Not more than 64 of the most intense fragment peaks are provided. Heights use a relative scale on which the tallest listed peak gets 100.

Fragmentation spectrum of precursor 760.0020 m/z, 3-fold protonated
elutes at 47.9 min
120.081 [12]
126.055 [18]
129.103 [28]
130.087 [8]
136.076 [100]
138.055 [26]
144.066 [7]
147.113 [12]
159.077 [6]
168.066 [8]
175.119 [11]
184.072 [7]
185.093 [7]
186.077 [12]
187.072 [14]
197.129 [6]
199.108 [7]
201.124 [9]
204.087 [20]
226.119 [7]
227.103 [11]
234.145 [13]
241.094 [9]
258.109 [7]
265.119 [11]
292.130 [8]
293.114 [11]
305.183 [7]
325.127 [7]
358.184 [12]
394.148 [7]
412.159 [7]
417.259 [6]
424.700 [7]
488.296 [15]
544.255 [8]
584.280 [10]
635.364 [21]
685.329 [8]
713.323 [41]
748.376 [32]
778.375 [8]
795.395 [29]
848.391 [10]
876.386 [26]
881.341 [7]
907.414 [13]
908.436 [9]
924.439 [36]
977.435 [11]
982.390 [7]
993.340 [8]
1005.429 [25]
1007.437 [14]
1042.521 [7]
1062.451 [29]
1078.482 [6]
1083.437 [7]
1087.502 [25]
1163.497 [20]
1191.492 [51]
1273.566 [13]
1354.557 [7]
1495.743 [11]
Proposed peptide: SGGRPEEYEGEYQ[Deamidated]C[Carbamidomethyl]FARNK (confidence 99%)
Mods: deamidation on Q13 and carbamidomethylation on C14
Formula: C96H140N28O35S
Monoisotopic mass: 2276.9757 Da
Mass error: +3.7 ppm
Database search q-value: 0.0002
Order taken from the database: S1-R4, P5-E6, R17-N18
Assignments: imm F = 120.081, y1-H2O = 129.103, y1-NH3 = 130.087, imm Y = 136.076, y1 = 147.113, internal EG-CO = 159.077, b3-H2O = 184.072, internal EG = 187.072, internal PE-CO = 199.108, internal PE = 227.103, internal EY-CO = 265.119, internal EY = 293.114, b4 = 358.184, y3 = 417.259, y4 = 488.296, y8 2+ = 544.255, b6 = 584.280, y5 = 635.364, a7 = 685.329, b7 = 713.323, y6-NH3 = 778.375, y6 = 795.395, a8 = 848.391, b8 = 876.386, y7-NH3 = 907.414, y7 = 924.439, a9 = 977.435, b9 = 1005.429, b10 = 1062.451, y8 = 1087.502, a11 = 1163.497, b11 = 1191.492, y10 = 1273.566, b12 = 1354.557

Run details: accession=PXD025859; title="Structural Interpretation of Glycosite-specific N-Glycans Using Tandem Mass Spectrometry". The sample: organism: Mus musculus; material: brain; treatment: sialidase. Protease for the digest: trypsin. Acquisition details: instrument Orbitrap Fusion Lumos, fragmentation HCD.